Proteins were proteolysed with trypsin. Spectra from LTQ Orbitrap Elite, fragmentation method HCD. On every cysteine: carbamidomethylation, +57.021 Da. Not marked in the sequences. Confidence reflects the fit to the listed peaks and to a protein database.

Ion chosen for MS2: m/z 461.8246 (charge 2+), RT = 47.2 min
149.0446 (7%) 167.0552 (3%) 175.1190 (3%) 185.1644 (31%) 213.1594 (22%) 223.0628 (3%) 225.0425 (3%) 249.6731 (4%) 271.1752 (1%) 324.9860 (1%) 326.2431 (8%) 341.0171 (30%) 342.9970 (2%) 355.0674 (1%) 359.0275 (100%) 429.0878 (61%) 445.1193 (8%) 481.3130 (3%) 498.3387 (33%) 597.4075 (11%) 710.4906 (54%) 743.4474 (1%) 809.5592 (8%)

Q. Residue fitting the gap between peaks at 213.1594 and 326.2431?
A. Gap of 113.0837 observed, consistent with residue mass 113.0841 for leucine or isoleucine (L/I).

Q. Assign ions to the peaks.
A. y6 at 710.4906; y4 at 498.3387; a2 at 185.1644; b2 at 213.1594; y5 at 597.4075; b3 at 326.2431; y7 at 809.5592; y4²⁺ at 249.6731; y4-NH3 at 481.3130; y1 at 175.1190; y2-NH3 at 271.1752

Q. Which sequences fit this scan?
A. IVLVPILR (high)

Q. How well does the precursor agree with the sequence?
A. The error is -3.1 ppm relative to the theoretical m/z of 461.8260.

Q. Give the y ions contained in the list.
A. y1, y4, y5, y6 and y7.